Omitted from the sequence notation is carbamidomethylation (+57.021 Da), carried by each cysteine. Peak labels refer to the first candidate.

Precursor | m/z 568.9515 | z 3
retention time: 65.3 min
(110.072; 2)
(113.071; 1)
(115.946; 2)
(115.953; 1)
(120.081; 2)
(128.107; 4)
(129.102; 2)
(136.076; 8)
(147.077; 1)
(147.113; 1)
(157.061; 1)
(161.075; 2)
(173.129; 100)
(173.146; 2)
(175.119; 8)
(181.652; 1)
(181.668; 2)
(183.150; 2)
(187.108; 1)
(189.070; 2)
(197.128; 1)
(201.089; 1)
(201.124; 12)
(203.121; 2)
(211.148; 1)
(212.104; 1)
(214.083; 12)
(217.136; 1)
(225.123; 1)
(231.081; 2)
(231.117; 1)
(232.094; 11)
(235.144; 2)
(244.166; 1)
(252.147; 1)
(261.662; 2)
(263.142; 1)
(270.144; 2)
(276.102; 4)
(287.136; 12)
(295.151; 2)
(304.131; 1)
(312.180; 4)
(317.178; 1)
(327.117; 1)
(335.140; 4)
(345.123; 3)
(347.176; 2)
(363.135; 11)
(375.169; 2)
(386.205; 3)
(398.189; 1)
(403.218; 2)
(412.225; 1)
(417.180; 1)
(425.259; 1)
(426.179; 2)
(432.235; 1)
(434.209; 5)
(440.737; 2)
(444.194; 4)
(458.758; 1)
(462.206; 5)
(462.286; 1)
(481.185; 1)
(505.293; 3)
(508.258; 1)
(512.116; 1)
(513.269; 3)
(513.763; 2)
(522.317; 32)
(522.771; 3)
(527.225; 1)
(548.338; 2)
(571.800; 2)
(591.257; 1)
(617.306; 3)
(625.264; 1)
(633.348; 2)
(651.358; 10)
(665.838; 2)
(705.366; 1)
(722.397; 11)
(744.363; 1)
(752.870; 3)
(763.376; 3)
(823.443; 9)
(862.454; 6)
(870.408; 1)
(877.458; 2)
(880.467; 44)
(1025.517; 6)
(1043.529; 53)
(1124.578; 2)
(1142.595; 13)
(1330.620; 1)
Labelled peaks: {"175.119": "y1 +R", "312.180": "y2 +H", "425.259": "y3 +L", "522.317": "y4 +P", "261.662": "y4 2+", "651.358": "y5 +E", "722.397": "y6 +A", "823.443": "y7 +T", "412.225": "y7 2+", "880.467": "y8 +G", "440.737": "y8 2+", "1043.529": "y9 +Y", "1142.595": "y10 +V", "571.800": "y10 2+", "665.838": "y12 2+ +GM", "752.870": "y14 2+ +SS", "201.124": "b2 +SI", "295.151": "y2-NH3", "505.293": "y4-NH3", "633.348": "y5-H2O", "317.178": "y5-H2O 2+", "705.366": "y6-NH3", "403.218": "y7-H2O 2+", "862.454": "y8-H2O", "1025.517": "y9-H2O", "513.269": "y9-H2O 2+", "1124.578": "y10-H2O", "270.144": "b3-H2O", "173.129": "a2", "161.075": "int. GM-CO", "189.070": "int. GM", "201.089": "int. AE", "203.121": "int. MV-CO", "214.083": "int. SSG-H2O", "231.117": "int. MV", "232.094": "int. SSG", "235.144": "int. VY-CO", "263.142": "int. VY", "276.102": "int. SGM", "363.135": "int. SSGM", "375.169": "int. SGMV", "110.072": "imm H", "136.076": "imm Y"}
Leading candidate: SISSGMVYGTAEPLHR (confidence 99%)
Mods: none | Molecular formula: C73H117N21O24S | Calculated monoisotopic mass: 1703.8301 Da | Error: +1.5 ppm | Matched intensity: 79% | Protein match: Putative esterase Rv1847 (Rv1847, P9WIM3) | Species: Mycobacterium tuberculosis | Precursor neutral mass: 1703.833 Da | Residues whose order the peaks leave open: S1-I2, G5-M6

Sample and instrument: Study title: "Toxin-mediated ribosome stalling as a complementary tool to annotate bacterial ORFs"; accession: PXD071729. This one is from Mycobacterium tuberculosis H37Rv. Protease: trypsin. Note that the instrument was Orbitrap Eclipse.